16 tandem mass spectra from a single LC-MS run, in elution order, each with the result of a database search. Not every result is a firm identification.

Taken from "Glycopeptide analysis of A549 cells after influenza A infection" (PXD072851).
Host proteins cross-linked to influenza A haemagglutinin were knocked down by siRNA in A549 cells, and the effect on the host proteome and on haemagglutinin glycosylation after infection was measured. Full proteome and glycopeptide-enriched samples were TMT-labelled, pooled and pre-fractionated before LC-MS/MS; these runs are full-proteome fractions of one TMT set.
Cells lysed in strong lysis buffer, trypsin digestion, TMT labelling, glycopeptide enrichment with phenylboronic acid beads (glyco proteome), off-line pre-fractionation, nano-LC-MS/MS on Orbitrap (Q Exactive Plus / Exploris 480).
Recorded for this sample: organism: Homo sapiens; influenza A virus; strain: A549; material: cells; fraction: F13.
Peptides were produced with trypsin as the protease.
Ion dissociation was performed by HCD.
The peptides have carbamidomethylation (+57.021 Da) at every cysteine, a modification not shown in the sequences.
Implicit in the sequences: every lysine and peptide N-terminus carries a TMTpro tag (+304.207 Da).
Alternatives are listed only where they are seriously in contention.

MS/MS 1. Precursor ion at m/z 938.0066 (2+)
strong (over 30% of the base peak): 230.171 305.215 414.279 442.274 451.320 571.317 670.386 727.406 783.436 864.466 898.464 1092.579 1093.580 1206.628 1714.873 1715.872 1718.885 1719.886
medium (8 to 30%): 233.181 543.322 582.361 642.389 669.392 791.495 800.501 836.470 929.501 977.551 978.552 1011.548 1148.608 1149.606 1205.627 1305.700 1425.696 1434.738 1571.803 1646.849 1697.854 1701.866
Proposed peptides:
- HEVGHIDNSMK (prob. 0.99)
Mods: only the fixed ones
Explained intensity: 67%
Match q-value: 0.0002
Peak annotations: 571.317 = b2+; 442.274 = b1+; 670.386 = b3+; 451.320 = y1+; 864.466 = b5+; 1206.628 = b8+; 783.436 = y4+; 1093.580 = b7+ isotope; 727.406 = b4+; 898.464 = y5+; 305.215 = whole tag; 414.279 = a1+; 1092.579 = b7+; 836.470 = a5+; 1011.548 = y6+; 1205.627 = y8+; 978.552 = b6+ isotope; 582.361 = y2+; 669.392 = y3+; 1149.606 = y7+ isotope; 977.551 = b6+; 929.501 = precursor-NH3++; 543.322 = a2+; 642.389 = a3+; 1148.608 = y7+

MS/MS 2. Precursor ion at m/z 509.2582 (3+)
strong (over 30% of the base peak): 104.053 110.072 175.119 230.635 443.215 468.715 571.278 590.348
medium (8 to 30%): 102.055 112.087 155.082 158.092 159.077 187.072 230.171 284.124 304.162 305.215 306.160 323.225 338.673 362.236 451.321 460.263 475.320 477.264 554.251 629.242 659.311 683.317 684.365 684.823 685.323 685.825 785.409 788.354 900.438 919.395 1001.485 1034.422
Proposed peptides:
- GLDMETDRER (prob. 0.95)
Mods: only the fixed ones
Explained intensity: 53%
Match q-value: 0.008
Peak annotations: 175.119 = y1+; 468.715 = y7++; 590.348 = b3+; 230.635 = y3++; 104.053 = imm M; 659.311 = y5-NH3+; 102.055 = imm E; 304.162 = y2+; 112.087 = imm R-NH3; 362.236 = b1+; 305.215 = whole tag; 338.673 = y5++; 788.354 = y6-NH3+; 460.263 = y3+; 475.320 = b2+; 1034.422 = y8-NH3+; 158.092 = y1-NH3+; 919.395 = y7-NH3+

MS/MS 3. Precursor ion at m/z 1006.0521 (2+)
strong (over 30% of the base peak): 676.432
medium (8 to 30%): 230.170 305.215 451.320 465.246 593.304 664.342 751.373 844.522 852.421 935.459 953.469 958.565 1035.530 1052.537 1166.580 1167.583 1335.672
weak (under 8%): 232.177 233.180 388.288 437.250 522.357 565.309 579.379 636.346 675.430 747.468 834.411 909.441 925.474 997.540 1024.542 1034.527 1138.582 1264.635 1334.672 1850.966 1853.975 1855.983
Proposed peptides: unidentified

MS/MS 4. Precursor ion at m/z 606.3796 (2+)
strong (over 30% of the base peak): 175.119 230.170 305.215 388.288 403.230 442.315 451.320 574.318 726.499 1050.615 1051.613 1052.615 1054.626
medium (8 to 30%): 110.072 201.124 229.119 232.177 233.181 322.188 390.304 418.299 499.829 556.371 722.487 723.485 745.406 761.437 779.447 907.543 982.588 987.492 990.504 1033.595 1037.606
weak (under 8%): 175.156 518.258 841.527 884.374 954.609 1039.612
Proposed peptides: unidentified

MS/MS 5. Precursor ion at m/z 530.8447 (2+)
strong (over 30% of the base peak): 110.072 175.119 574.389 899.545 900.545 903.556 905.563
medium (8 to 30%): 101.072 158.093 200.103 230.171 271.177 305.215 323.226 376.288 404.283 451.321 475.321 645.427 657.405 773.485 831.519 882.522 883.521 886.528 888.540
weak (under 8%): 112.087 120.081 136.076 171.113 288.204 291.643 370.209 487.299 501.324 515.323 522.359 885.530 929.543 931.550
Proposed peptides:
- LGVAQLR (prob. 0.70)
Peak annotations: 175.119 = y1+; 574.389 = b3+; 475.321 = b2+; 645.427 = b4+; 158.093 = y1-NH3+; 773.485 = b5+; 305.215 = whole tag; 271.177 = y2-NH3+; 101.072 = imm Q; 112.087 = imm R-NH3; 487.299 = y4+; 288.204 = y2+

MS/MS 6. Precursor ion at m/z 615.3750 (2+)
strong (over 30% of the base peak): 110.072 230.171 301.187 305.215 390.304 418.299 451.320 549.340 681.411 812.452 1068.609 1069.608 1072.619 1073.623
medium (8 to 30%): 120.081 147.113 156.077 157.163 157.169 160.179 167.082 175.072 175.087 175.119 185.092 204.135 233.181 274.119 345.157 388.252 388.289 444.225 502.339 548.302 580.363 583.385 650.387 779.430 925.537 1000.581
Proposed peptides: unassigned

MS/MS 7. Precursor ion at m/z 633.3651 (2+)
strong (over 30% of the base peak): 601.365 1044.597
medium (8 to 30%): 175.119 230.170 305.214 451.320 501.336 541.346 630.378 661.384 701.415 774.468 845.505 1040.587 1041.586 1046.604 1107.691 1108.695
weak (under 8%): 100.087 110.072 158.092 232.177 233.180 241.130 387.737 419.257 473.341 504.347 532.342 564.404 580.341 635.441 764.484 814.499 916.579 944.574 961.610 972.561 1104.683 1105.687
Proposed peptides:
- NIELAVM[Oxidation]R (prob. 0.95)
Mods: oxidation on M7
Explained intensity: 44%
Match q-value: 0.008
Peak annotations: 601.365 = precursor-CH4SO++; 175.119 = y1+; 305.214 = whole tag; 661.384 = b3+; 845.505 = b5+; 774.468 = b4+; 541.346 = y5-CH4SO+; 916.579 = a6+; 419.257 = b1+; 532.342 = b2+; 944.574 = b6+; 158.092 = y1-NH3+; 504.347 = a2+

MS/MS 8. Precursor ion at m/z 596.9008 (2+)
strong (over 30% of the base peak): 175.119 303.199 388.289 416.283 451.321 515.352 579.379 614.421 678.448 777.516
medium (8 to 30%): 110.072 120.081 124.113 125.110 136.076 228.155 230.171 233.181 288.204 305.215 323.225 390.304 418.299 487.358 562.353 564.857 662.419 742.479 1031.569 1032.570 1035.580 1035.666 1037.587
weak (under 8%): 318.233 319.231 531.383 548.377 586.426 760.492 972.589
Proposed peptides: no confident match

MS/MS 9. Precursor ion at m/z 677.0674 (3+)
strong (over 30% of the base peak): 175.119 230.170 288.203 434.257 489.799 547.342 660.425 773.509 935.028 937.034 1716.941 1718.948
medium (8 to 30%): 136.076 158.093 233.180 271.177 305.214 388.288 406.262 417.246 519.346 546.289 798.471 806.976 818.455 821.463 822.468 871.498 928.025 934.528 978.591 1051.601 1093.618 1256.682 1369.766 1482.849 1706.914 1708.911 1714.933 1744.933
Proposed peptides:
- ELILYDKEEIR (prob. 0.50)
- ELILYDKEELR (prob. 0.50)
Leucine and isoleucine cannot be told apart here.
Peak annotations (best match): 288.203 = y2+; 175.119 = y1+; 660.425 = b3+; 547.342 = b2+; 434.257 = b1+; 489.799 = y5++; 773.509 = b4+; 1369.766 = y8+; 417.246 = y3+; 1256.682 = y7+; 978.591 = y5+; 1051.601 = b6+; 305.214 = whole tag; 136.076 = imm Y; 871.498 = b9++; 1093.618 = y6+; 1482.849 = y9+; 798.471 = y10++; 406.262 = a1+; 158.093 = y1-NH3+; 271.177 = y2-NH3+; 546.289 = y4+; 806.976 = b8++; 519.346 = a2+

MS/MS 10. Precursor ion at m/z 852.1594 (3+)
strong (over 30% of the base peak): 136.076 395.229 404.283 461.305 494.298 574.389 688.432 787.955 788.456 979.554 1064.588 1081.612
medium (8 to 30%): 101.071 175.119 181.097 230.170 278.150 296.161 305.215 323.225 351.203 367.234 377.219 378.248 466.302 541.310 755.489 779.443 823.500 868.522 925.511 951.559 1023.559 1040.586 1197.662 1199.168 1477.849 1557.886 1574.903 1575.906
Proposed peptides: no peptide assigned

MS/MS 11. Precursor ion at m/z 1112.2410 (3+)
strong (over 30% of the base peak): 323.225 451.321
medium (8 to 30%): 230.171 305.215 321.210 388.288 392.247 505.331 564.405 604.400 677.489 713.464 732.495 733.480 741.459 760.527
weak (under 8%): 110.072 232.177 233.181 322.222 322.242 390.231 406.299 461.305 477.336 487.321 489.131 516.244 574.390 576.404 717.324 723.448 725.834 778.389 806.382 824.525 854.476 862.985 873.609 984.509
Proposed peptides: unidentified

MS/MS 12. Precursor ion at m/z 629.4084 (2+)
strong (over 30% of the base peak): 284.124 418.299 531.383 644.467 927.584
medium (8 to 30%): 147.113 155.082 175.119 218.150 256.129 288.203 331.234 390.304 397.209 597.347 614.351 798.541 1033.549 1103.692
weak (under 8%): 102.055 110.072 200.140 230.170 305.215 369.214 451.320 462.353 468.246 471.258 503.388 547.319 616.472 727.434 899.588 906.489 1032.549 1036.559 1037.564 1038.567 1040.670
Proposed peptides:
- LLIPRWR (prob. 0.30)
Peak annotations: 644.467 = b3+; 531.383 = b2+; 418.299 = b1+; 614.351 = y4+; 390.304 = a1+; 175.119 = y1+; 616.472 = a3+; 305.215 = whole tag; 727.434 = y5+; 503.388 = a2+

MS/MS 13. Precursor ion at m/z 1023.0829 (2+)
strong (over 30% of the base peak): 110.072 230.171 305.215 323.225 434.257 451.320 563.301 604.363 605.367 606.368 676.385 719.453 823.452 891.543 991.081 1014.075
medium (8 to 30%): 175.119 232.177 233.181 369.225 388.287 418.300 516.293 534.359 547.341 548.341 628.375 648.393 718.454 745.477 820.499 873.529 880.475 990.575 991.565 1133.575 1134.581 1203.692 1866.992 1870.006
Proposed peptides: unidentified

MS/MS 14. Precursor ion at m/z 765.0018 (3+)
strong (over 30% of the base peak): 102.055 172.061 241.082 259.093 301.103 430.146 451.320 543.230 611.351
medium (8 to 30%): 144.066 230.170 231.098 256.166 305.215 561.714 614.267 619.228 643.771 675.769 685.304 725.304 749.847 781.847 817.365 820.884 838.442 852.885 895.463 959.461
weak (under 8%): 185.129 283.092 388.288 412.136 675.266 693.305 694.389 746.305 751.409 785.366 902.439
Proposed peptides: not identified

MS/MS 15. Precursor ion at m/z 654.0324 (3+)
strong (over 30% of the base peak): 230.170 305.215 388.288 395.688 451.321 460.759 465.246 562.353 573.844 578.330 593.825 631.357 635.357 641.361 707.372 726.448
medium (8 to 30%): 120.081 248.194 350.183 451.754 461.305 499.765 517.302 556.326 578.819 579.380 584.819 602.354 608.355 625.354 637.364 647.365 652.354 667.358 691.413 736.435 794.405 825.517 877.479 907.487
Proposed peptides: no confident match

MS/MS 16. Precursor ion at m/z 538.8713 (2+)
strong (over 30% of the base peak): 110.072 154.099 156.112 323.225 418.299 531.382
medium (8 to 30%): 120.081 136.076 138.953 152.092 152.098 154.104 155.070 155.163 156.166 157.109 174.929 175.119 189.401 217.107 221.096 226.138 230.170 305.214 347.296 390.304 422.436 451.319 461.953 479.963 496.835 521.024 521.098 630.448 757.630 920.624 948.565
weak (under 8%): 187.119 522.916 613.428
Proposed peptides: unassigned